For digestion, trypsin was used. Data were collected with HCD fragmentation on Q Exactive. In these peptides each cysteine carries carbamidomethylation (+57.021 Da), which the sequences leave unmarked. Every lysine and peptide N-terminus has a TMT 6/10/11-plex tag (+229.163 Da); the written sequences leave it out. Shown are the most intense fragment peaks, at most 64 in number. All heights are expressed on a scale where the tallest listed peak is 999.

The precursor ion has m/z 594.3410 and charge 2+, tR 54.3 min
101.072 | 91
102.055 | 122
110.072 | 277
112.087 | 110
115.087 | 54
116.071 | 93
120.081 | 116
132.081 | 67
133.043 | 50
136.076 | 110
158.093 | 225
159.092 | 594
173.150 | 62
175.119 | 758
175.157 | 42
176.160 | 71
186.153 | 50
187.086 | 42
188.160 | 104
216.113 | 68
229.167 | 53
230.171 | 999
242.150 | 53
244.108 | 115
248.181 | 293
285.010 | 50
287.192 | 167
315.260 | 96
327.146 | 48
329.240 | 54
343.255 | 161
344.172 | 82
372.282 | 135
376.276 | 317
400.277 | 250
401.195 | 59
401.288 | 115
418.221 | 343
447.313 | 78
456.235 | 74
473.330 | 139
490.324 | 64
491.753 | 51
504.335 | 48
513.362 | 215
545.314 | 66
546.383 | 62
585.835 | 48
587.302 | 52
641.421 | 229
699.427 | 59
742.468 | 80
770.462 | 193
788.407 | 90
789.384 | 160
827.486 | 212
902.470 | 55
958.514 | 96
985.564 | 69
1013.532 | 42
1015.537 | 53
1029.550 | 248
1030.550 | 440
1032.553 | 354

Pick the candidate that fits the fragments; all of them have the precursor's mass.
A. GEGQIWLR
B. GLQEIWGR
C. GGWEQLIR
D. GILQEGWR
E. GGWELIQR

The answer is D. Matching b and y ions: 2 for A, 6 for B, 3 for C, 9 for D and 2 for E.

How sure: almost certain, 99%
Fragment assignments:
mz,ion
101.072,Q immonium
102.055,E immonium
112.087,R-NH3 immonium
158.093,y1-NH3
159.092,W immonium
175.119,y1
230.171,cleaved tag
287.192,b1
344.172,y2-NH3
372.282,a2
400.277,b2
401.195,y3-NH3
418.221,y3
513.362,b3
641.421,b4
742.468,a5
770.462,b5
788.407,y6
827.486,b6